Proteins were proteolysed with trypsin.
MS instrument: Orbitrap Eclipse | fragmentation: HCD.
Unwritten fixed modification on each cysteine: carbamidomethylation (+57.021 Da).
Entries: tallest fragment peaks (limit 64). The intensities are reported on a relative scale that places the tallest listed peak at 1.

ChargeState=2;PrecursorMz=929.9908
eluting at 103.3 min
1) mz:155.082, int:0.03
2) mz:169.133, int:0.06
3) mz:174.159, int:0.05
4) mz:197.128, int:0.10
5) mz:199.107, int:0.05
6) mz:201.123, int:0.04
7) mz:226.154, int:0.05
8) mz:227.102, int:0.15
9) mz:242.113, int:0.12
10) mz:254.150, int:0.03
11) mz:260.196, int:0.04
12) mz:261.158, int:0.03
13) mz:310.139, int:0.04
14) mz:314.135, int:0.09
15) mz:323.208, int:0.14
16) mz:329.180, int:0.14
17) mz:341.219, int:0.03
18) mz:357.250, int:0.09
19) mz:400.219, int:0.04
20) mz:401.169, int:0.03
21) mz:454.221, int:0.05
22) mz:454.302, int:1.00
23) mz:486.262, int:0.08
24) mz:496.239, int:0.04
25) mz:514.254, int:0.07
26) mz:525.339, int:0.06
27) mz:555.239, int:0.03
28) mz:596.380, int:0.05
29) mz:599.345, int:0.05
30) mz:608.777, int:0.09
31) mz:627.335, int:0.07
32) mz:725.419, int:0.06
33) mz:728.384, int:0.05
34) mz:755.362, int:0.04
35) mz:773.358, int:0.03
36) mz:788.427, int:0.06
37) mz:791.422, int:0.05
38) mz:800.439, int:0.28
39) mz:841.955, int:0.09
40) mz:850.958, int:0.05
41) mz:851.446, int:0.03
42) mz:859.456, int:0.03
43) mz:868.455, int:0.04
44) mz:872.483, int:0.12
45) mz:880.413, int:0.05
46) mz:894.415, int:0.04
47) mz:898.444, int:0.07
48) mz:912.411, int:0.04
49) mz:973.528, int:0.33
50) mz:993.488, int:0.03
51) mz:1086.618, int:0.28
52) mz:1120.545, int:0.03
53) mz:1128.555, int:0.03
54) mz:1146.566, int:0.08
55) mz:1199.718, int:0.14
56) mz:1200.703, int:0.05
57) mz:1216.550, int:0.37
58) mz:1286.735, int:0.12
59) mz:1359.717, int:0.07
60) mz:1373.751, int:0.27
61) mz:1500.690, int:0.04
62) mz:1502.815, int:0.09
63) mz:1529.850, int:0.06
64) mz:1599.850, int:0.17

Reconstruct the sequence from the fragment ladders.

A neutral mass of 1857.967 Da follows from the precursor at m/z 929.9908 with charge 2+.

The y-ion series, read from the C-terminus, with a start of 19.018 (water plus a proton):
y2 260.196: +241.178 = perhaps K + L/I (order unknown)
y3 357.250: +97.054 = P
y4 454.302: +97.052 = P
y5 525.339: +71.037 = A
y6 596.380: +71.041 = A
y7 725.419: +129.039 = E
y8 872.483: +147.064 = F
y9 973.528: +101.045 = T
y10 1086.618: +113.090 = L/I
y11 1199.718: +113.100 = L/I
y12 1286.735: +87.017 = S
y13 1373.751: +87.016 = S
y15 1599.850: +226.099 = perhaps E + P (order unknown)
The last y ion falls 259.12 short of MH+, which corresponds to perhaps K + M (order unknown)

These singly charged ions give only part of the sequence: <gap 259.12><gap 226.099>SSLLTFEAAPP<gap 241.178>. Read L as L or I.

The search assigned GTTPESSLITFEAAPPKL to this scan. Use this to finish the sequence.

259.12: GTT, 259.117 by calculation
226.099: PE, 226.095 by calculation
241.178: KL, 241.179 by calculation
Total: 1857.972 Da calculated, 1857.967 Da from the precursor.

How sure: 99%
Peak assignments:
mz,ion
199.107,internal-TP
201.123,internal-SL
226.154,internal-PK
227.102,internal-PE
242.113,b3-H2O
260.196,y2
314.135,internal-PES
323.208,internal-PPK
357.250,y3
401.169,internal-PESS
454.302,y4
514.254,internal-PESSL
525.339,y5
555.239,b6-H2O
596.380,y6
627.335,internal-PESSLI
725.419,y7
755.362,b8-H2O
773.358,b8
791.422,y15-H2O²⁺
800.439,y15²⁺
841.955,y16-H2O²⁺
850.958,y16²⁺
868.455,b9-H2O
872.483,y8
973.528,y9
1086.618,y10
1199.718,y11
1286.735,y12
1373.751,y13
1502.815,y14
1599.850,y15